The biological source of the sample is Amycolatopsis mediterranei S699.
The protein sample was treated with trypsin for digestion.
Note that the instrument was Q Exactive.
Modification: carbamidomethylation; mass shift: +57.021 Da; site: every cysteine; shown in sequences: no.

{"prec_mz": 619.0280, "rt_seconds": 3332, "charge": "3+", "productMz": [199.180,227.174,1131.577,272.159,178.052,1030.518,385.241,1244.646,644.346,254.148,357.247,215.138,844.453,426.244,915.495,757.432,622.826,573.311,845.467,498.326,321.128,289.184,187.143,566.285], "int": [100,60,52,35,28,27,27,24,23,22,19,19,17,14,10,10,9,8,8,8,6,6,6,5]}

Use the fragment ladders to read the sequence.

Precursor (3+) at m/z 619.0280: neutral mass 1854.062 Da.

y ladder, starting at 19.018 for water plus a proton, read from the C-terminus:
y? 289.184: +270.166 = a stretch of undetermined residues
y? 426.244: +137.060 = H
y? 573.311: +147.067 = F
y? 644.346: +71.035 = A
y? 757.432: +113.086 = L/I
y? 844.453: +87.021 = S
y? 915.495: +71.042 = A
y? 1030.518: +115.023 = D
y? 1131.577: +101.059 = T
y? 1244.646: +113.069 = L/I
Gap between the last y ion and the whole peptide (MH+): 610.42 = a stretch of undetermined residues

b ladder (N-terminus first), start = proton (1.007):
b2 227.174: +226.167 = perhaps L/I + L/I
b? 498.326: +271.152 = a stretch of undetermined residues

Across the two ladders, b 498.326 to the complement of y 1244.646: 113.10 = L/I

Reading, N- to C-terminus: <226.167><271.152>LLTDASLAFH<270.166> (unresolved stretches are given as masses). Any L could be I.

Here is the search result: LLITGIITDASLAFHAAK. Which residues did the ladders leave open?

The gap of 226.167 is LL, calculated 226.168.
The gap of 271.152 is ITG, calculated 271.153.
The gap of 270.166 is AAK, calculated 270.169.
Its calculated mass is 1854.061 Da, and the precursor gives 1854.062.

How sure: high, 99%
Assignments:
187.14  internal-IT-CO
199.18  a2
215.14  internal-IT
227.17  b2
272.16  y3-NH3
289.18  y3
385.24  internal-LITG
426.24  y4
498.33  b5
566.29  y11++
573.31  y5
622.83  y12++
644.35  y6
757.43  y7
844.45  y8
915.50  y9
1030.52  y10
1131.58  y11
1244.65  y12